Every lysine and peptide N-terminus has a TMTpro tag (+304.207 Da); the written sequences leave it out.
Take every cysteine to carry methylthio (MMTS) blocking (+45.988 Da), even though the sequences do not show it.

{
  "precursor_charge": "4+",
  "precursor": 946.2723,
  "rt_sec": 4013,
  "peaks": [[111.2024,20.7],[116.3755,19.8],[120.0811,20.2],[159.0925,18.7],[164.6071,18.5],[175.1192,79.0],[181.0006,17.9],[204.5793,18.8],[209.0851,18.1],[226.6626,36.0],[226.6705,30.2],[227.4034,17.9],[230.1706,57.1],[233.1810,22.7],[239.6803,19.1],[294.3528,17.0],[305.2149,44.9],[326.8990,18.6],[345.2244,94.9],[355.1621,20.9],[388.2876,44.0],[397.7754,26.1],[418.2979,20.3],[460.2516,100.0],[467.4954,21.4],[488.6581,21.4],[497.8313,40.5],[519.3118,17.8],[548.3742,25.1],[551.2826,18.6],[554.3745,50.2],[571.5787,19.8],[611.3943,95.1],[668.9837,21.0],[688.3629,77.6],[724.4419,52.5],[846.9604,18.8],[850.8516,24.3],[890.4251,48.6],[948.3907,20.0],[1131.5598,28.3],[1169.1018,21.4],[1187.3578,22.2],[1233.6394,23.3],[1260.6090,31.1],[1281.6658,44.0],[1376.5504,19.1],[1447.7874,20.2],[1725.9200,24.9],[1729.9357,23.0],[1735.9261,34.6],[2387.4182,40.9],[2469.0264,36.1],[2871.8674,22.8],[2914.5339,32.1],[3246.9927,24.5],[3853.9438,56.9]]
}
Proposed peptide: KGISLNPEQWSQLKEQISDIDDAVR (prob. 99%)
PTMs: only the fixed ones
Calculated monoisotopic mass: 3781.0832 Da
Mass error: -6.1 ppm
Explained intensity: 44%
Backbone bonds with an ion: 13 of 24
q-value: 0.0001
Species: Homo sapiens
Precursor neutral mass: 3781.060 Da
Identified fragments: imm(W) at 159.0925 | y1 at 175.1192 | whole tag at 305.2149 | y3 at 345.2244 | int(PEQ) at 355.1621 | b2(2+) at 397.7754 | y4 at 460.2516 | b4(2+) at 497.8313 | b5(2+) at 554.3745 | b6(2+) at 611.3943 | y6 at 688.3629 | b8(2+) at 724.4419 | y12(2+) at 846.9604 | y8 at 890.4251 | y10 at 1131.5598 | y11 at 1260.6090

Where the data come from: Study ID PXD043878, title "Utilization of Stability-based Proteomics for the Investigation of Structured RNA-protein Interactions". Taxon: Homo sapiens. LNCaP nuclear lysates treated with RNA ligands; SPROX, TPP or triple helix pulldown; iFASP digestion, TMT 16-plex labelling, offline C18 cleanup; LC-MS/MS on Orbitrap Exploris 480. Recorded for this sample: strain: LNCaP; material: nuclear lysate. Enzymatic digestion was performed using trypsin. Acquisition details: instrument Orbitrap Exploris 480, fragmentation HCD.